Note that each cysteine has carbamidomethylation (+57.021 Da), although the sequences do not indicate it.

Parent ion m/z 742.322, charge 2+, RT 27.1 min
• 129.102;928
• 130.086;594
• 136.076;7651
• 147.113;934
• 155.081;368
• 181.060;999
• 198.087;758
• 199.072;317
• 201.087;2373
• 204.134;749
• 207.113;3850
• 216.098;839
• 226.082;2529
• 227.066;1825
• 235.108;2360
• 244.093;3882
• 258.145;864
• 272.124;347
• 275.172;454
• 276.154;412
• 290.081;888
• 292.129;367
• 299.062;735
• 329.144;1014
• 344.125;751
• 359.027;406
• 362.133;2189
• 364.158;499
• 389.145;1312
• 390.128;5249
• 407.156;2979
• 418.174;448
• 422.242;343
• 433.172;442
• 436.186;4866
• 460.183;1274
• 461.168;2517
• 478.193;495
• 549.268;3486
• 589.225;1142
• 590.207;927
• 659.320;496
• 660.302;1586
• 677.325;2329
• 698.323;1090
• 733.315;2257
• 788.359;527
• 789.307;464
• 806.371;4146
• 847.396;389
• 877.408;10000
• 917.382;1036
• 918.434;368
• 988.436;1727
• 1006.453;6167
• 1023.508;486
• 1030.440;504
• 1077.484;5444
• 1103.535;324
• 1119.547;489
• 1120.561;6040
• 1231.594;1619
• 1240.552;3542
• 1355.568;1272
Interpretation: QDYAEAEQLCEK (secure, 99%)
Elemental formula: C61H94N16O25S; Intensity explained: 82%; Protein match: TOM70 protein (SMACR_07824, A0A8S8ZQ78); Taxon: Sordaria macrospora; Neutral mass: 1482.629 Da
Identified fragments:
• 129.102;928 (y1-H2O)
• 130.086;594 (y1-NH3)
• 136.076;7651 (Y immonium)
• 147.113;934 (y1)
• 155.081;368 (?)
• 181.060;999 (?)
• 198.087;758 (?)
• 199.072;317 (?)
• 201.087;2373 (int(AE))
• 204.134;749 (?)
• 207.113;3850 (int(YA-CO))
• 216.098;839 (a2)
• 226.082;2529 (b2-H2O)
• 227.066;1825 (b2-NH3)
• 235.108;2360 (int(YA))
• 244.093;3882 (b2)
• 258.145;864 (y2-H2O)
• 272.124;347 (int(AEA))
• 275.172;454 (?)
• 276.154;412 (y2)
• 290.081;888 (int(CE))
• 292.129;367 (?)
• 299.062;735 (?)
• 329.144;1014 (int(AEQ))
• 344.125;751 (?)
• 359.027;406 (?)
• 362.133;2189 (?)
• 364.158;499 (?)
• 389.145;1312 (b3-H2O)
• 390.128;5249 (b3-NH3)
• 407.156;2979 (b3)
• 418.174;448 (y3-H2O)
• 422.242;343 (?)
• 433.172;442 (?)
• 436.186;4866 (y3)
• 460.183;1274 (b4-H2O)
• 461.168;2517 (b4-NH3)
• 478.193;495 (b4)
• 549.268;3486 (y4)
• 589.225;1142 (b5-H2O)
• 590.207;927 (b5-NH3)
• 659.320;496 (y5-H2O)
• 660.302;1586 (y5-NH3)
• 677.325;2329 (y5)
• 698.323;1090 (?)
• 733.315;2257 (precursor-H2O^2+)
• 788.359;527 (y6-H2O)
• 789.307;464 (b7-H2O)
• 806.371;4146 (y6)
• 847.396;389 (?)
• 877.408;10000 (y7)
• 917.382;1036 (?)
• 918.434;368 (?)
• 988.436;1727 (y8-H2O)
• 1006.453;6167 (y8)
• 1023.508;486 (?)
• 1030.440;504 (b9-H2O)
• 1077.484;5444 (y9)
• 1103.535;324 (?)
• 1119.547;489 (?)
• 1120.561;6040 (?)
• 1231.594;1619 (?)
• 1240.552;3542 (y10)
• 1355.568;1272 (y11)

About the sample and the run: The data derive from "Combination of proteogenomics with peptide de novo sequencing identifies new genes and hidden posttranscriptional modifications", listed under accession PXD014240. The sample originates from Sordaria macrospora. The sample: strain: R19027 (wild type); genotype: wild type; genome: PRJNA391581; material: mycelium; time: 7 days; medium: BMM liquid medium; method: trypsin digestion, pH 8. Protein cleavage by trypsin.